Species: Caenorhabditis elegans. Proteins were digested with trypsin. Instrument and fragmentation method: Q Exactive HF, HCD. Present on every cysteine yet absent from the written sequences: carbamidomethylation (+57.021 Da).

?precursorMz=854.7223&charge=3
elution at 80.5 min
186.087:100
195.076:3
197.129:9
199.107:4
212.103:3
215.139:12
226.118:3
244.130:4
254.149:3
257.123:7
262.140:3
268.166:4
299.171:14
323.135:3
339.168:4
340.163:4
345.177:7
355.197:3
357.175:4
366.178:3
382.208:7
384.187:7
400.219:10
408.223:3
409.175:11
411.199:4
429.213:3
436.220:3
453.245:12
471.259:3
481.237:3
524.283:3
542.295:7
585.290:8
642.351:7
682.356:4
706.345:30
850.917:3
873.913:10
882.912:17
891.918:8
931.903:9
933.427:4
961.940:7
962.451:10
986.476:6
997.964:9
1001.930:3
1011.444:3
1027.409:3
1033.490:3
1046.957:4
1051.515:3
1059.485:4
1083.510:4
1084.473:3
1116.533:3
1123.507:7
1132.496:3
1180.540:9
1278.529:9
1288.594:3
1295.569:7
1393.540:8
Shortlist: {"GQITAAGTPTGTLN[+0.9840]GHGPGS[+79.9663]PSIM[+15.9949]DK": "90%"}
Formula: C103H169N30O42PS
Mass error: -0.7 ppm
Explained intensity: 69%
Bond coverage: 12 of 25
From protein: FERM domain-containing protein (frm-4, H2KYZ7)
Protein positions: 288-313
Order not shown by the fragments: G1-Q2, G7-T8, P9-L13, G15-G17, P18-S20, P21-I23, D25-K26
Fragment ions: 186.087 = b2, 197.129 = int. IT-H2O, 199.107 = int. TP, 212.103 = int. GPG, 215.139 = int. IT, 244.130 = y2-H2O, 262.140 = y2, 299.171 = b3, 345.177 = y3-CH4SO, 357.175 = int. GTPT, 382.208 = b4-H2O, 400.219 = b4, 409.175 = y3, 453.245 = b5-H2O, 471.259 = b5, 524.283 = b6-H2O, 542.295 = b6, 585.290 = int. PTGTLN[+0.9840], 682.356 = b8-H2O, 706.345 = y6, 882.912 = y18-H3PO4 2+, 931.903 = y18 2+, 961.940 = y20-H3PO4 2+, 1001.930 = y20-H2O 2+, 1027.409 = y9, 1083.510 = y23-H3PO4 2+, 1132.496 = y23 2+, 1180.540 = y12-H3PO4, 1278.529 = y12, 1295.569 = y13-H3PO4, 1393.540 = y13